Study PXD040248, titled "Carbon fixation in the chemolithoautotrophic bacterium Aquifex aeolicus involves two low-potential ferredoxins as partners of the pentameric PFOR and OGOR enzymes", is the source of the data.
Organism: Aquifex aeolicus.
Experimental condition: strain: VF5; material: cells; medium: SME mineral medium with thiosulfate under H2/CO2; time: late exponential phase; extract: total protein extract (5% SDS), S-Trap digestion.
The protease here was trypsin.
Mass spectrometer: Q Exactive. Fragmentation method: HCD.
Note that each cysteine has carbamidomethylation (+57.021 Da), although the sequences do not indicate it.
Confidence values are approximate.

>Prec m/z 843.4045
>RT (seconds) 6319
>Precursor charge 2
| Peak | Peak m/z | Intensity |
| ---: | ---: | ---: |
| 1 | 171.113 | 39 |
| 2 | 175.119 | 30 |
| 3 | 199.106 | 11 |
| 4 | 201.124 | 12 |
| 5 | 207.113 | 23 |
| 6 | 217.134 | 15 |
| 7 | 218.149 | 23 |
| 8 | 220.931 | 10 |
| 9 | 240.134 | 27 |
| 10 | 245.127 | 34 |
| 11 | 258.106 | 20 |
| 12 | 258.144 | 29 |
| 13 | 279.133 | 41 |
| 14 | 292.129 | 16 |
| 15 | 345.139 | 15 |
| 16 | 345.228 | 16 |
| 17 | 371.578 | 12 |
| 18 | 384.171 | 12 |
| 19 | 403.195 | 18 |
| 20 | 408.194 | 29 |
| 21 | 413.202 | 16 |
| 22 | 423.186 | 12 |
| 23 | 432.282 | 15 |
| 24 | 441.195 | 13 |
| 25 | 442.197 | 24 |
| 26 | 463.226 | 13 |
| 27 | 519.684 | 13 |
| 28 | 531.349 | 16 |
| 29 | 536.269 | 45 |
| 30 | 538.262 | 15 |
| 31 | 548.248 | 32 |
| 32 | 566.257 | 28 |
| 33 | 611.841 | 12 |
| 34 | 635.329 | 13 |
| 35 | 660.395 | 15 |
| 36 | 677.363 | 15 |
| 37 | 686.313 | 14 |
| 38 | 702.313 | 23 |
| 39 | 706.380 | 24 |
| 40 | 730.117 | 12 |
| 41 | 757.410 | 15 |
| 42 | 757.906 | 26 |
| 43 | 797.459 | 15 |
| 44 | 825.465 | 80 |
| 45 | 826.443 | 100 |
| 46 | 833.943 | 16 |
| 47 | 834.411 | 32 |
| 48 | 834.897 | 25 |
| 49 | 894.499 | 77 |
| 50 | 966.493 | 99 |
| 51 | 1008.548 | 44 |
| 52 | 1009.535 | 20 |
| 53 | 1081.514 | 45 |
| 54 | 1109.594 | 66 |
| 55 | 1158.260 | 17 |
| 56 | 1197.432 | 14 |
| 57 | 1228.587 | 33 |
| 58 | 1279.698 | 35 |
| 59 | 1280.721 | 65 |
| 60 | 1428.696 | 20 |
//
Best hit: QESLFDPYAVSSSGAK 99%
Formula: C74H112N18O27 | Mass error: +0.0 ppm | Share of listed intensity explained: 29% | Bonds covered: 9 of 15 | From protein: Transglycosylase SLT domain-containing protein (aq_1796, O67665) | Location: 238-253 | Organism: Aquifex aeolicus | Observed mass: 1684.794 Da | Order not fixed by the main ion series: Q1-E2, P7-Y8, S11-G14, A15-K16
Marked peaks:
201.124: y2-NH3
218.149: y2
258.106: b2
258.144: y3-NH3
345.139: b3
441.195: b4-NH3
536.269: y6
635.329: y7
702.313: b6-H2O
706.380: y8
834.411: precursor-H2O++
834.897: precursor-NH3++
966.493: y10
1081.514: y11
1228.587: y12
1428.696: y14
Another precursor seems to contribute: GLSFGLTNPHEVTLAK/2 at m/z 842.46, with b2 171.113, y4 432.282, y5 531.349, y6 660.395, y8 894.499, y9 1008.548, y10 1109.594, y12 1279.698